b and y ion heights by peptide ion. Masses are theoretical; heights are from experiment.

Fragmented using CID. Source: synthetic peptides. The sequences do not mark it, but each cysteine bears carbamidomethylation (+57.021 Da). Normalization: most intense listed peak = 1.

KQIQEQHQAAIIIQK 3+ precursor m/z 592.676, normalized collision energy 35
mass=194.631;height=0.01 "y_3++"
mass=251.173;height=0.01 "y_4++"
mass=257.161;height=0.08 "b_2"
mass=275.171;height=0.07 "y_2"
mass=314.177;height=0.01 "b_5++"
mass=343.234;height=0.01 "y_6++"
mass=370.245;height=0.05 "b_3"
mass=378.206;height=0.01 "b_6++"
mass=388.255;height=0.14 "y_3"
mass=442.782;height=0.04 "y_8++"
mass=446.735;height=0.21 "b_7++"
mass=498.303;height=0.03 "b_4"
mass=501.340;height=0.19 "y_4"
mass=510.765;height=0.88 "b_8++"
mass=511.311;height=0.88 "y_9++"
mass=546.283;height=0.22 "b_9++"
mass=575.341;height=0.25 "y_10++"
mass=581.802;height=0.66 "b_10++"
mass=614.424;height=0.13 "y_5"
mass=627.346;height=0.20 "b_5"
mass=638.344;height=0.58 "b_11++"
mass=639.862;height=0.12 "y_11++"
mass=685.461;height=0.33 "y_6"
mass=694.886;height=0.94 "b_12++"
mass=703.891;height=0.13 "y_12++"
mass=751.428;height=0.37 "b_13++"
mass=755.405;height=0.10 "b_6"
mass=756.498;height=0.67 "y_7"
mass=760.433;height=0.71 "y_13++"
mass=815.457;height=1.00 "b_14++"
mass=824.462;height=0.94 "y_14++"
mass=884.556;height=0.24 "y_8"
mass=892.464;height=0.19 "b_7"
mass=1020.522;height=0.01 "b_8"
mass=1021.615;height=0.04 "y_9"
mass=1091.559;height=0.01 "b_9"
mass=1149.674;height=0.01 "y_10"
mass=1162.596;height=0.01 "b_10"
mass=1275.680;height=0.01 "b_11"
mass=1278.716;height=0.01 "y_11"
mass=1388.765;height=0.01 "b_12"
mass=1406.775;height=0.01 "y_12"
mass=1501.849;height=0.01 "b_13"

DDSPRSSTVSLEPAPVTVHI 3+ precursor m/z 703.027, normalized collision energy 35
mass=231.061;height=0.01 "b_2"
mass=235.142;height=0.01 "y_4++"
mass=269.161;height=0.01 "y_2"
mass=286.127;height=0.01 "b_5++"
mass=318.093;height=0.01 "b_3"
mass=333.203;height=0.05 "y_6++"
mass=368.229;height=0.01 "y_3"
mass=368.721;height=0.01 "y_7++"
mass=373.159;height=0.01 "b_7++"
mass=415.146;height=0.01 "b_4"
mass=417.248;height=0.27 "y_8++"
mass=423.683;height=0.01 "b_8++"
mass=469.277;height=0.02 "y_4"
mass=473.217;height=0.02 "b_9++"
mass=481.769;height=0.03 "y_9++"
mass=516.733;height=0.02 "b_10++"
mass=538.311;height=0.02 "y_10++"
mass=568.345;height=0.01 "y_5"
mass=571.247;height=0.05 "b_5"
mass=573.275;height=0.10 "b_11++"
mass=581.827;height=0.03 "y_11++"
mass=631.361;height=0.02 "y_12++"
mass=637.797;height=1.00 "b_12++"
mass=658.279;height=0.04 "b_6"
mass=665.398;height=0.17 "y_6"
mass=681.885;height=0.06 "y_13++"
mass=686.323;height=0.06 "b_13++"
mass=721.842;height=0.08 "b_14++"
mass=725.401;height=0.01 "y_14++"
mass=736.435;height=0.03 "y_7"
mass=745.311;height=0.01 "b_7"
mass=768.917;height=0.01 "y_15++"
mass=770.368;height=0.02 "b_15++"
mass=819.902;height=0.03 "b_16++"
mass=833.488;height=0.80 "y_8"
mass=846.359;height=0.03 "b_8"
mass=870.426;height=0.01 "b_17++"
mass=895.494;height=0.01 "y_17++"
mass=919.960;height=0.03 "b_18++"
mass=939.010;height=0.01 "y_18++"
mass=945.427;height=0.09 "b_9"
mass=962.531;height=0.09 "y_9"
mass=988.490;height=0.03 "b_19++"
mass=996.523;height=0.01 "y_19++"
mass=1032.459;height=0.03 "b_10"
mass=1075.615;height=0.01 "y_10"
mass=1145.543;height=0.04 "b_11"
mass=1162.647;height=0.02 "y_11"
mass=1261.715;height=0.01 "y_12"
mass=1274.586;height=0.12 "b_12"
mass=1442.676;height=0.01 "b_14"
mass=1536.827;height=0.01 "y_15"

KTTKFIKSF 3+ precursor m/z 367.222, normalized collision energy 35
mass=115.579;height=0.01 "b_2++"
mass=166.086;height=0.12 "y_1"
mass=166.102;height=0.12 "b_3++"
mass=191.110;height=0.02 "y_3++"
mass=230.150;height=0.11 "b_2"
mass=247.652;height=0.02 "y_4++"
mass=253.118;height=0.09 "y_2"
mass=303.684;height=0.04 "b_5++"
mass=321.186;height=0.65 "y_5++"
mass=331.198;height=0.05 "b_3"
mass=360.226;height=0.01 "b_6++"
mass=381.213;height=0.22 "y_3"
mass=385.234;height=0.06 "y_6++"
mass=424.274;height=0.12 "b_7++"
mass=459.293;height=0.34 "b_4"
mass=486.282;height=1.00 "y_8++"
mass=494.297;height=0.33 "y_4"
mass=606.361;height=0.01 "b_5"
mass=641.366;height=0.15 "y_5"
mass=719.445;height=0.04 "b_6"
mass=769.461;height=0.01 "y_6"
mass=870.508;height=0.01 "y_7"

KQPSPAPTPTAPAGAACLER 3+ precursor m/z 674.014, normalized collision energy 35
mass=209.126;height=0.01 "y_3++"
mass=221.126;height=0.01 "b_4++"
mass=257.161;height=0.02 "b_2"
mass=289.142;height=0.01 "y_4++"
mass=304.162;height=0.03 "y_2"
mass=305.171;height=0.01 "b_6++"
mass=324.660;height=0.02 "y_5++"
mass=354.214;height=0.04 "b_3"
mass=360.179;height=0.03 "y_6++"
mass=404.222;height=0.03 "b_8++"
mass=417.246;height=0.04 "y_3"
mass=424.208;height=0.02 "y_8++"
mass=441.246;height=0.06 "b_4"
mass=452.748;height=0.03 "b_9++"
mass=472.735;height=1.00 "y_9++"
mass=503.272;height=0.04 "b_10++"
mass=508.253;height=0.17 "y_10++"
mass=538.298;height=0.03 "b_5"
mass=538.790;height=0.34 "b_11++"
mass=577.276;height=0.14 "y_4"
mass=587.317;height=0.11 "b_12++"
mass=607.303;height=0.56 "y_12++"
mass=609.336;height=0.15 "b_6"
mass=622.835;height=0.20 "b_13++"
mass=648.313;height=0.21 "y_5"
mass=651.346;height=0.20 "b_14++"
mass=686.865;height=0.09 "b_15++"
mass=706.354;height=0.12 "y_14++"
mass=706.388;height=0.12 "b_7"
mass=719.350;height=0.11 "y_6"
mass=722.383;height=0.11 "b_16++"
mass=776.372;height=0.33 "y_7"
mass=790.398;height=0.10 "y_16++"
mass=802.398;height=0.13 "b_17++"
mass=807.436;height=0.31 "b_8"
mass=833.914;height=0.02 "y_17++"
mass=847.409;height=0.13 "y_8"
mass=882.441;height=0.09 "y_18++"
mass=904.489;height=0.05 "b_9"
mass=923.462;height=0.11 "b_19++"
mass=944.462;height=0.97 "y_9"
mass=946.470;height=0.07 "y_19++"
mass=1005.536;height=0.08 "b_10"
mass=1015.499;height=0.04 "y_10"
mass=1076.573;height=0.38 "b_11"
mass=1116.547;height=0.05 "y_11"
mass=1173.626;height=0.01 "b_12"
mass=1213.599;height=0.03 "y_12"
mass=1244.663;height=0.01 "b_13"
mass=1301.685;height=0.01 "b_14"
mass=1314.647;height=0.01 "y_13"

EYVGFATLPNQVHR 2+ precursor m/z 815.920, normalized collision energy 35
mass=293.113;height=0.02 "b_2"
mass=312.178;height=0.04 "y_2"
mass=392.182;height=0.01 "b_3"
mass=411.246;height=0.03 "y_3"
mass=432.246;height=0.01 "y_7++"
mass=449.203;height=0.01 "b_4"
mass=482.770;height=0.01 "y_8++"
mass=518.288;height=0.01 "y_9++"
mass=539.305;height=0.01 "y_4"
mass=591.823;height=0.03 "y_10++"
mass=596.271;height=0.03 "b_5"
mass=620.333;height=0.14 "y_11++"
mass=653.348;height=0.02 "y_5"
mass=667.309;height=0.04 "b_6"
mass=669.867;height=0.14 "y_12++"
mass=750.401;height=1.00 "y_6"
mass=751.399;height=0.46 "y_13++"
mass=768.356;height=0.04 "b_7"
mass=863.485;height=0.34 "y_7"
mass=881.440;height=0.10 "b_8"
mass=964.532;height=0.27 "y_8"
mass=978.493;height=0.01 "b_9"
mass=1035.569;height=0.23 "y_9"
mass=1092.536;height=0.01 "b_10"
mass=1182.638;height=0.03 "y_10"
mass=1220.595;height=0.01 "b_11"
mass=1239.659;height=0.07 "y_11"
mass=1319.663;height=0.01 "b_12"
mass=1338.728;height=0.01 "y_12"
mass=1456.722;height=0.04 "b_13"
mass=1501.791;height=0.01 "y_13"

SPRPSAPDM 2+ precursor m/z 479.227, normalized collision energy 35
mass=150.058;height=0.05 "y_1"
mass=185.092;height=0.02 "b_2"
mass=263.143;height=0.01 "b_5++"
mass=265.085;height=0.03 "y_2"
mass=298.661;height=0.01 "b_6++"
mass=341.193;height=0.10 "b_3"
mass=347.188;height=0.13 "b_7++"
mass=362.138;height=0.70 "y_3"
mass=387.184;height=0.01 "y_7++"
mass=404.701;height=0.23 "b_8++"
mass=433.175;height=0.05 "y_4"
mass=435.711;height=0.02 "y_8++"
mass=438.246;height=0.03 "b_4"
mass=520.207;height=0.01 "y_5"
mass=525.278;height=0.04 "b_5"
mass=596.315;height=1.00 "b_6"
mass=617.260;height=0.09 "y_6"
mass=693.368;height=0.01 "b_7"
mass=773.361;height=0.02 "y_7"
mass=808.395;height=0.25 "b_8"
mass=870.414;height=0.01 "y_8"

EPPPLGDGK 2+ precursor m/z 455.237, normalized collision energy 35
mass=147.113;height=0.01 "y_1"
mass=204.134;height=0.06 "y_2"
mass=227.103;height=0.01 "b_2"
mass=245.137;height=0.01 "y_5++"
mass=319.161;height=0.03 "y_3"
mass=324.155;height=0.01 "b_3"
mass=342.190;height=1.00 "y_7++"
mass=376.183;height=0.16 "y_4"
mass=390.716;height=0.01 "y_8++"
mass=421.208;height=0.01 "b_4"
mass=489.267;height=0.03 "y_5"
mass=534.292;height=0.01 "b_5"
mass=586.320;height=0.19 "y_6"
mass=591.314;height=0.01 "b_6"
mass=683.372;height=0.19 "y_7"
mass=706.341;height=0.01 "b_7"
mass=763.362;height=0.01 "b_8"
mass=780.425;height=0.01 "y_8"

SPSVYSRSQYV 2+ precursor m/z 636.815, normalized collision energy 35
mass=185.092;height=0.02 "b_2"
mass=272.124;height=0.10 "b_3"
mass=281.150;height=0.06 "y_2"
mass=371.193;height=0.15 "b_4"
mass=389.198;height=0.01 "b_7++"
mass=409.208;height=0.02 "y_3"
mass=451.722;height=0.03 "y_7++"
mass=496.240;height=0.05 "y_4"
mass=496.743;height=0.05 "b_9++"
mass=501.256;height=0.02 "y_8++"
mass=534.256;height=0.10 "b_5"
mass=544.772;height=0.15 "y_9++"
mass=578.275;height=0.40 "b_10++"
mass=593.299;height=0.14 "y_10++"
mass=621.288;height=0.03 "b_6"
mass=652.341;height=0.04 "y_5"
mass=739.373;height=0.16 "y_6"
mass=777.389;height=0.04 "b_7"
mass=864.421;height=0.03 "b_8"
mass=902.437;height=1.00 "y_7"
mass=992.480;height=0.15 "b_9"
mass=1001.505;height=0.06 "y_8"
mass=1088.537;height=0.16 "y_9"
mass=1155.543;height=0.01 "b_10"
mass=1185.590;height=0.01 "y_10"

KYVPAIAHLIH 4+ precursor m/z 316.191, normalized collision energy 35
mass=135.084;height=0.01 "y_2++"
mass=156.077;height=0.05 "y_1"
mass=173.773;height=0.07 "y_4+++"
mass=191.626;height=0.01 "y_3++"
mass=196.121;height=0.01 "b_3++"
mass=197.452;height=0.01 "y_5+++"
mass=235.147;height=0.06 "y_6+++"
mass=244.647;height=0.20 "b_4++"
mass=258.826;height=0.01 "y_7+++"
mass=260.156;height=0.03 "y_4++"
mass=269.161;height=0.02 "y_2"
mass=280.166;height=0.11 "b_5++"
mass=291.176;height=0.99 "y_8+++"
mass=292.166;height=0.10 "b_2"
mass=294.173;height=0.01 "b_8+++"
mass=295.674;height=0.20 "y_5++"
mass=324.199;height=0.01 "y_9+++"
mass=331.868;height=0.01 "b_9+++"
mass=336.708;height=0.01 "b_6++"
mass=352.216;height=1.00 "y_6++"
mass=369.562;height=0.01 "b_10+++"
mass=372.226;height=0.01 "b_7++"
mass=378.554;height=0.01 "y_10+++"
mass=382.245;height=0.03 "y_3"
mass=387.735;height=0.45 "y_7++"
mass=391.234;height=0.40 "b_3"
mass=436.261;height=0.56 "y_8++"
mass=440.756;height=0.01 "b_8++"
mass=485.795;height=0.01 "y_9++"
mass=488.287;height=0.09 "b_4"
mass=519.304;height=0.02 "y_4"
mass=559.324;height=0.04 "b_5"
mass=590.341;height=0.01 "y_5"
mass=703.425;height=0.01 "y_6"

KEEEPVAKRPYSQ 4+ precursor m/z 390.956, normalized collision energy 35
mass=147.076;height=0.02 "y_1"
mass=194.097;height=0.01 "b_3++"
mass=234.108;height=0.01 "y_2"
mass=258.619;height=0.16 "b_4++"
mass=260.145;height=0.01 "y_6+++"
mass=304.499;height=0.01 "b_8+++"
mass=307.145;height=0.04 "b_5++"
mass=325.666;height=0.01 "y_5++"
mass=349.198;height=0.60 "y_9+++"
mass=356.679;height=0.07 "b_6++"
mass=397.172;height=0.01 "y_3"
mass=425.233;height=0.29 "y_7++"
mass=443.238;height=0.06 "b_11+++"
mass=472.249;height=0.67 "b_12+++"
mass=474.767;height=0.16 "y_8++"
mass=478.240;height=1.00 "y_12+++"
mass=523.293;height=0.36 "y_9++"
mass=587.814;height=0.01 "y_10++"
mass=613.283;height=0.05 "b_5"
mass=650.326;height=0.01 "y_5"
mass=652.336;height=0.01 "y_11++"
mass=664.354;height=0.01 "b_11++"
mass=712.351;height=0.01 "b_6"
mass=778.421;height=0.01 "y_6"
mass=783.388;height=0.01 "b_7"
mass=849.458;height=0.01 "y_7"